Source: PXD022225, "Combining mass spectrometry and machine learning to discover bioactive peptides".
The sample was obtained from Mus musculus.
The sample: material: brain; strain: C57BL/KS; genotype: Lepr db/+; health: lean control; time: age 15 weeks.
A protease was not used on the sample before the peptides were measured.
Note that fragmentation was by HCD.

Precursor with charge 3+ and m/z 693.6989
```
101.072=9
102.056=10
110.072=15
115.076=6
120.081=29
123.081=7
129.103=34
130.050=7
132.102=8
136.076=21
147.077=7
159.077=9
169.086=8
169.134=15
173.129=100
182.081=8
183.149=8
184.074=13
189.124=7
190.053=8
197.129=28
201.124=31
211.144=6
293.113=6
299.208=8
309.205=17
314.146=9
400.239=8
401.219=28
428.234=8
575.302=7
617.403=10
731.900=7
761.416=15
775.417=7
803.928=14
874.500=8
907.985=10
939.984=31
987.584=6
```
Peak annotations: 102.056 imm(E); 130.050 y1-H2O; 173.129 a2; 201.124 b2; 731.900 y13²⁺; 761.416 y6; 775.417 y14²⁺; 803.928 y15²⁺; 874.500 y7; 907.985 y19-CH4SO²⁺; 939.984 y19²⁺; 987.584 y8
Candidate sequences:
- SLGGGTGSGM(ox)GTLLISKIREE [strong]
Modifications: oxidation on M10
Calculated mass: 2078.0678 Da
Error: +3.4 ppm
Matched intensity: 41%
Backbone bonds with an ion: 7 of 20
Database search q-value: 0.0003
Precursor neutral mass: 2078.075 Da
Order taken from the database: S1-L2, G3-T6, G9-L13, S16-E21